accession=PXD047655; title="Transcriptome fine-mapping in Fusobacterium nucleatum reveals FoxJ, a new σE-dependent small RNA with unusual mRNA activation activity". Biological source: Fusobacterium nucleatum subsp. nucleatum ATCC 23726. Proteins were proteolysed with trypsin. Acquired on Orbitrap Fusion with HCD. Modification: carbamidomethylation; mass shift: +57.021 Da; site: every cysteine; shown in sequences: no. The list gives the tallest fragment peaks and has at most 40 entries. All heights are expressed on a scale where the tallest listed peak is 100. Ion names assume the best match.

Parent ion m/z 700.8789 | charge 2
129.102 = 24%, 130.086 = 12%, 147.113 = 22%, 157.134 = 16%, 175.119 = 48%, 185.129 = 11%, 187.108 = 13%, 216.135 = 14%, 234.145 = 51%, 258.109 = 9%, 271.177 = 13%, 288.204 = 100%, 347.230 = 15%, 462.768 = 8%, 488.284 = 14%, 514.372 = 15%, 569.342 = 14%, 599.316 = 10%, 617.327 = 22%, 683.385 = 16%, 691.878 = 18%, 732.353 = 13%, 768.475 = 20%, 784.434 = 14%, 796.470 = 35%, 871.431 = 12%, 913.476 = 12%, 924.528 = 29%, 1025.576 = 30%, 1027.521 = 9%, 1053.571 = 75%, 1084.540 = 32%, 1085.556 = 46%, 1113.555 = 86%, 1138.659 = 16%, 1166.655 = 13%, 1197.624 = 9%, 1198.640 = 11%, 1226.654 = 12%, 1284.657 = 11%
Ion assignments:
175.119: y1
187.108: b2
271.177: y2-NH3
288.204: y2
488.284: y4
599.316: y5-H2O
617.327: y5
691.878: precursor-H2O²⁺
732.353: y6
784.434: b8
871.431: y7-NH3
913.476: b9
1027.521: y9-NH3
1084.540: y10-NH3
1085.556: a11
1113.555: b11
1197.624: y11-NH3
1284.657: y12-NH3
Candidate: VSLGGVRDEAEIR
Chance of being right: 0.99
Competing matches: n/a
Modifications: none; Explained intensity: 51%; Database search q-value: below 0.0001; Organism: Fusobacterium nucleatum; Observed mass: 1399.743 Da
Probable second peptide in the scan: AIIRDGGIQELSK (2+), giving y1 147.113, b2 185.129, y2 234.145, y3 347.230, b5 569.342, b7 683.385, b8 796.470, b9 924.528, b10 1053.571, b11 1166.655